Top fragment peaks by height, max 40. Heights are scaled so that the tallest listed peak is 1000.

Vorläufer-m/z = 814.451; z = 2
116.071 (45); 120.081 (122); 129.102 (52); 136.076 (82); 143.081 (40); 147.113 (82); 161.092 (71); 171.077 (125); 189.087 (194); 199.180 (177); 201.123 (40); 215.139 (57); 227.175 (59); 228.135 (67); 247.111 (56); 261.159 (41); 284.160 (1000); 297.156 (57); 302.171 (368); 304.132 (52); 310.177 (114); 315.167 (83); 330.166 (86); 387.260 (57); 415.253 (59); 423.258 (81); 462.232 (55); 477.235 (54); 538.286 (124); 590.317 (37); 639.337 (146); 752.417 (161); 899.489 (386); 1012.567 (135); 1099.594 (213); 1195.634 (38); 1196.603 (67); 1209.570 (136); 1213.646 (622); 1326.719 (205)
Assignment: STLINSLFLTDLYK
Match probability: 0.99
Mods: none; Bonds covered: 12 of 13; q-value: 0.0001; Protein match: Septin (septin5b, A0A8M9PTI3); Taxon: Danio rerio; Precursor neutral mass: 1626.887 Da
Annotated peaks: 120.081 = imm F, 129.102 = y1-H2O, 136.076 = imm Y, 147.113 = y1, 161.092 = a2, 171.077 = b2-H2O, 189.087 = b2, 199.180 = internal LI-CO, 201.123 = internal SL, 215.139 = internal TL, 227.175 = internal LI, 228.135 = internal IN, 261.159 = internal LF, 284.160 = b3-H2O, 297.156 = internal INS-H2O, 302.171 = b3, 310.177 = y2, 315.167 = internal INS, 330.166 = internal LTD, 387.260 = a4, 415.253 = b4, 423.258 = y3, 462.232 = internal NSLF, 477.235 = internal FLTD, 538.286 = y4, 639.337 = y5, 752.417 = y6, 899.489 = y7, 1012.567 = y8, 1099.594 = y9, 1195.634 = y10-H2O, 1196.603 = y10-NH3, 1213.646 = y10, 1326.719 = y11

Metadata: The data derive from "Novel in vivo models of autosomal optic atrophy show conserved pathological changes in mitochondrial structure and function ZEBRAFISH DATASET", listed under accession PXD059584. Sample species: Danio rerio. 25 larval heads lysed in LYSE buffer with beads and sonication; iST kit (PreOmics) digestion; C18 nano-LC (Ultimate 3000 RSLCnano) on Q Exactive, HCD; MaxQuant label-free quantification. The sample: material: larval heads. Digest: trypsin. Recorded on Q Exactive. The software merged each recognised isotope cluster into one peak at charge 1.